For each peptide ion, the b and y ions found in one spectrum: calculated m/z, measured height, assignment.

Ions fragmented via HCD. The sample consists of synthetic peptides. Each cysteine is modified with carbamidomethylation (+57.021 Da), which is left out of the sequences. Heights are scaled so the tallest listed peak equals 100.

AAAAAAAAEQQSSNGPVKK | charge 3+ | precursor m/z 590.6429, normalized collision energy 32
143.081 100 b2
147.113 29 y1
214.119 85 b3
275.208 10 y2
285.156 49 b4
356.193 26 b5
498.267 34 b7
601.312 9 y11++
636.831 25 y12++
672.349 52 y13++
707.868 91 y14++
729.425 10 y7
743.386 80 y15++
778.905 51 y16++
814.424 58 y17++
816.457 24 y8
944.516 9 y9
1072.575 11 y10
1201.617 11 y11
1272.654 12 y12

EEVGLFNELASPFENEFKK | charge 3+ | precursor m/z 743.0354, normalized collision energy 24
147.113 2 y1
259.092 31 b2
275.208 1 y2
358.161 5 b3
397.706 1 y6++
415.182 2 b4
422.276 2 y3
519.766 10 y8++
528.266 3 b5
551.319 1 y4
563.282 9 y9++
598.801 6 y10++
655.343 8 y11++
665.362 2 y5
675.335 1 b6
719.864 8 y12++
776.886 36 y13++
794.404 2 y6
850.420 100 y14++
906.962 15 y15++
918.420 2 b8
935.473 73 y16++
941.473 1 y7
985.007 38 y17++
1038.526 14 y8
1049.528 2 y18++
1125.557 10 y9
1196.595 8 y10
1309.679 3 y11
1438.721 1 y12

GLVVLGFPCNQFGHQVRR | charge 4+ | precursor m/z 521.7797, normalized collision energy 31
171.113 16 b2
175.119 6 y1
270.181 27 b3
369.250 6 b4
376.717 3 y6++
450.252 3 y7++
466.898 50 y11+++
482.334 1 b5
514.281 5 y8++
515.921 7 y12+++
571.302 12 y9++
651.318 17 y10++
699.844 100 y11++
773.378 7 y12++
801.889 50 y13++
858.431 20 y14++

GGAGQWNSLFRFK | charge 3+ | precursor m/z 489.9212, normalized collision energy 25
115.050 7 b2
147.113 1 y1
186.087 10 b3
243.109 3 b4
294.181 1 y2
299.179 1 y4++
355.721 1 y5++
371.167 2 b5
399.237 2 y6++
450.282 2 y3
456.259 6 y7++
549.298 39 y8++
557.247 1 b6
597.351 7 y4
613.327 15 y9++
641.838 100 y10++
677.357 37 y11++
705.867 2 y12++
710.435 3 y5
758.322 1 b8
797.467 4 y6
911.510 3 y7
1097.589 2 y8

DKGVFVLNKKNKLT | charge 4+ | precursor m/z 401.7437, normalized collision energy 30
120.066 8 y1
233.150 6 y2
244.129 9 b2
301.151 9 b3
320.206 3 y8+++
353.229 4 y9+++
361.245 3 y3
366.242 5 y6++
400.219 45 b4
402.252 15 y10+++
415.243 3 b11+++
423.264 36 y7++
475.287 5 y4
479.806 100 y8++
529.340 50 y9++
547.287 35 b5
602.874 8 y10++
603.382 17 y5
646.356 5 b6
731.477 9 y6
845.520 8 y7
958.604 2 y8

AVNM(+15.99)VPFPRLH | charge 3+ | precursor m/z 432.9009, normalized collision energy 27
156.077 10 y1
171.113 28 b2
261.661 3 y4++
269.161 3 y2
285.156 5 b3
335.195 5 y5++
383.722 30 y6++
425.262 2 y3
432.191 4 b4
433.256 9 y7++
506.773 4 y8++
514.771 1 b9++
522.315 31 y4
531.260 3 b5
563.795 20 y9++
571.313 1 b10++
613.329 2 y10++
628.312 1 b6
669.383 6 y5
766.436 100 y6
865.504 13 y7
1012.540 1 y8

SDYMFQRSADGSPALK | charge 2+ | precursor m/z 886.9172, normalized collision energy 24
147.113 11 y1
260.197 12 y2
366.130 3 b3
423.222 11 y9++
428.287 24 y4
515.319 3 y5
572.340 55 y6
673.278 3 b12++
687.367 3 y7
757.322 10 b14++
785.888 100 y14++
813.865 3 b15++
1086.467 2 b9
1201.494 43 b10
1345.548 18 b12

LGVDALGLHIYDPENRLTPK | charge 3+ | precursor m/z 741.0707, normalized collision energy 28
147.113 19 y1
171.113 26 b2
244.166 29 y2
270.181 13 b3
345.213 8 y3
385.208 15 b4
456.245 9 b5
477.772 100 y8++
616.817 7 y10++
634.338 6 b12++
673.359 7 y11++
741.889 50 y12++
747.385 13 b14++
798.431 10 y13++
826.941 57 y14++
876.494 12 b9
882.457 8 b16++
883.483 41 y15++
919.002 31 y16++
954.537 33 y8
976.515 65 y17++
989.523 15 b18++
1026.050 25 y18++
1054.560 54 y19++
1232.627 14 y10
1267.668 20 b12

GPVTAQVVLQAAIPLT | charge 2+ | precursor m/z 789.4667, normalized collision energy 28
120.066 1 y1
155.081 1 b2
233.150 5 y2
254.150 1 b3
330.202 100 y3
355.198 1 b4
426.235 1 b5
443.286 5 y4
554.293 2 b6
585.361 1 y6
653.362 6 b7
713.419 1 y7
752.430 7 b8
826.503 1 y8
865.514 6 b9
993.573 5 b10
1064.610 7 b11
1135.647 22 b12
1248.731 21 b13

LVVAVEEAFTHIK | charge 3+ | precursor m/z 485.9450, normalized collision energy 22
147.113 1 y1
213.160 22 b2
260.197 1 y2
312.228 2 b3
323.190 1 y5++
358.708 1 y6++
383.265 1 b4
397.256 1 y3
423.229 1 y7++
482.334 1 b5
487.751 2 y8++
498.303 3 y4
537.285 11 y9++
572.803 17 y10++
611.376 1 b6
622.338 100 y11++
645.372 4 y5
671.872 11 y12++
716.409 4 y6
740.419 1 b7
811.456 1 b8
845.452 4 y7
974.494 5 y8
1073.563 2 y9
1144.600 1 y10

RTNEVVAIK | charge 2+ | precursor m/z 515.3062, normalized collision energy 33
147.113 38 y1
251.124 1 b4++
258.156 1 b2
260.197 18 y2
300.659 10 b5++
331.234 11 y3
350.193 12 b6++
372.199 1 b3
385.711 5 b7++
430.302 2 y4
501.242 18 b4
529.371 1 y5
600.310 36 b5
699.378 44 b6
770.416 100 b7
772.456 1 y7
873.504 1 y8
883.500 30 b8

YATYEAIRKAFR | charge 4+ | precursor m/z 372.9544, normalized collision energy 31
175.119 11 y1
235.108 12 b2
264.173 1 y6+++
287.852 3 y7+++
322.187 3 y2
336.155 6 b3
339.214 5 y5++
385.221 3 y9+++
393.224 5 y3
395.756 18 y6++
418.903 2 y10+++
431.275 69 y7++
495.796 97 y8++
521.319 7 y4
577.327 100 y9++
627.851 31 y10++

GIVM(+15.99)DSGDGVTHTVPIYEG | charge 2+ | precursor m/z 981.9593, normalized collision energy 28
171.113 19 b2
205.082 8 y2
270.181 28 b3
368.145 55 y3
417.217 11 b4
481.229 4 y4
532.244 4 b5
578.282 100 y5
619.276 4 b6
643.788 6 b13++
677.350 4 y6
693.322 8 b14++
741.848 12 b15++
791.324 3 b8
798.390 7 b16++
915.457 5 y8
1016.505 8 y9
1172.595 10 y11
1185.521 4 b12
1286.568 19 b13
1344.643 11 y13
1385.637 62 b14
1431.675 8 y14
1546.702 13 y15
1595.773 17 b16
1693.737 8 y16